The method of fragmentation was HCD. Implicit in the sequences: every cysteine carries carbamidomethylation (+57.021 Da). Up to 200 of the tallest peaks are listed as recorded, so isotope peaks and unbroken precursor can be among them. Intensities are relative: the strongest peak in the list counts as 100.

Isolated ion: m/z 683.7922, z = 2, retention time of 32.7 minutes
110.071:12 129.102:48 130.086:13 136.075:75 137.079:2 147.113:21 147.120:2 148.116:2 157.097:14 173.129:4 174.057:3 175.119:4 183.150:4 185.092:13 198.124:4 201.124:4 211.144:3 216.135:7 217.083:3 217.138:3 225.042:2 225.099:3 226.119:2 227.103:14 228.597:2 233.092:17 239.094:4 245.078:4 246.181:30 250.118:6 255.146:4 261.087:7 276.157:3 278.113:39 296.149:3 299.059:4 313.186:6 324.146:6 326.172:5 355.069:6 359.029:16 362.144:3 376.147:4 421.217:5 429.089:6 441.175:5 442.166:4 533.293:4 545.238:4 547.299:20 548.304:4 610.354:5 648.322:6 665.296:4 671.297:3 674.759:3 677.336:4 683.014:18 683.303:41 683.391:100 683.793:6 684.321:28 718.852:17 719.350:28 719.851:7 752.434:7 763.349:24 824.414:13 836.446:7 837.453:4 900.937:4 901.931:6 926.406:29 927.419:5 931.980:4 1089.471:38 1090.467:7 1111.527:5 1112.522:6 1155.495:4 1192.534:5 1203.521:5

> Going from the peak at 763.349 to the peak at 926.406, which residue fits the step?
The gap amounts to 163.057; the matching residue is tyrosine (Y) at residue mass 163.063.

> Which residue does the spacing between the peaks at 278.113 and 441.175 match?
The spacing of 163.062 matches tyrosine (Y), whose residue mass is 163.063.

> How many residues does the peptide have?
The peptide has 10 residues.

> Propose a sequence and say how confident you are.
1) YNYYDDEKEK - 0.99

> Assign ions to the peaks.
| m/z | ion |
|---|---|
| 129.10 | y1-H2O |
| 130.09 | y1-NH3 |
| 136.08 | Y immonium |
| 137.08 | Y immonium isotope |
| 147.11 | y1 |
| 148.12 | y1 isotope |
| 250.12 | a2 |
| 261.09 | b2-NH3 |
| 276.16 | y2 |
| 278.11 | b2 |
| 441.18 | b3 |
| 533.29 | y4 |
| 545.24 | y8++ |
| 648.32 | y5 |
| 683.79 | parent++ |
| 763.35 | y6 |
| 926.41 | y7 |
| 1089.47 | y8 |
| 1090.47 | y8 isotope |
| 1203.52 | y9 |

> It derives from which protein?
Serpin H1 (SERPINH1, P50454), residues 243 to 252.